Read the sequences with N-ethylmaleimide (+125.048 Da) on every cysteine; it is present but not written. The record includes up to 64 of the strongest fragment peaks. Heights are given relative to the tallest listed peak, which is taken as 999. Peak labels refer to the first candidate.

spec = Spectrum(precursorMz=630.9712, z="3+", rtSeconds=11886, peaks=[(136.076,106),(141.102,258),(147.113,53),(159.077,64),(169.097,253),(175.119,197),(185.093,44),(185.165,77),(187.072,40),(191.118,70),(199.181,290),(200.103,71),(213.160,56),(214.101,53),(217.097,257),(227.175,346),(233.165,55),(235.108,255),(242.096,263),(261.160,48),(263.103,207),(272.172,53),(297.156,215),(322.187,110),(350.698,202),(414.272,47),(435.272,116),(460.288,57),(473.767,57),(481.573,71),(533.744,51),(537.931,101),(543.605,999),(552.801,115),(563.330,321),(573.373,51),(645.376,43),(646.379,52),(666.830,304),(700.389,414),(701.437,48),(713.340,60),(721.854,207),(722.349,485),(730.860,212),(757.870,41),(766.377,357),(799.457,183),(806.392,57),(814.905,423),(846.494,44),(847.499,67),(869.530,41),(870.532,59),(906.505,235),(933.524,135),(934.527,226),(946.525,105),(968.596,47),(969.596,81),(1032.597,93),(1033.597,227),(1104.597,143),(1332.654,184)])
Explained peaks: y13^3+ = 543.605, y11-17^2+ = 722.349, y13^2+ = 814.905, y5 = 700.389, y12^2+ = 766.377, y4 = 563.330, y10^2+ = 666.830, int(PA-28) = 141.102, a2 = 235.108, int(PA) = 169.097, int(PAQ) = 297.156, y11^2+ = 730.860, y11-18^2+ = 721.854, b2 = 263.103, y5^2+ = 350.698, y1 = 175.119, y10 = 1332.654, y6 = 799.457, y9 = 1104.597, y3 = 435.272, y9^2+ = 552.801, y2 = 322.187, y7 = 946.525, int(AQ) = 200.103, int(GT) = 159.077, y7^2+ = 473.767, y13-17^2+ = 806.392, int(IF-28) = 233.165, int(IF) = 261.160, y12-17^2+ = 757.870
Rank 1: FDPAQCGTFVHQIFR, probability 99%
Molecular formula: C87H123N23O23S
Calculated monoisotopic mass: 1889.8883 Da
Precursor mass error: +1.8 ppm
Intensity explained: 65%
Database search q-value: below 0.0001
Protein match: Protein purity of essence (poe, Q9VLT5)
Organism: Drosophila melanogaster
Observed mass: 1889.892 Da

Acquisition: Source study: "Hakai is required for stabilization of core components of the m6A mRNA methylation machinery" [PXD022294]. Sample from Drosophila melanogaster. The digesting enzyme was trypsin. Measured on Q Exactive Plus (HCD).